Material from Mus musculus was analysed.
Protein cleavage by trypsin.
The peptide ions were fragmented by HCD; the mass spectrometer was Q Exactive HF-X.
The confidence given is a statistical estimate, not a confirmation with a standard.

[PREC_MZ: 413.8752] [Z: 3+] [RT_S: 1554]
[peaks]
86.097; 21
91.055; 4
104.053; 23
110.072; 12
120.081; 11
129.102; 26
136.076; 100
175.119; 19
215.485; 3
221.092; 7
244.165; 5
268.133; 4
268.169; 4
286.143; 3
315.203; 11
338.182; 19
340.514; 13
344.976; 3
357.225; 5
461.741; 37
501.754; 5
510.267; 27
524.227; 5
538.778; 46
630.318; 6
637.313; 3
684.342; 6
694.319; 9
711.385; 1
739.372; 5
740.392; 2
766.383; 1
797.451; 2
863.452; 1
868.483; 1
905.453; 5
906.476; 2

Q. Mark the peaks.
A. y1 at 175.119 | y2 at 338.182 | y7(2+) at 461.741 | y8(2+) at 510.267 | y8(3+) at 340.514 | y9(2+) at 538.778 | b2 at 221.092 | y7-NH3 at 905.453 | y8-NH3(2+) at 501.754 | imm Y at 136.076

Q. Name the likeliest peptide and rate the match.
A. {"YGPPTRTEYR": "confident, 99%"}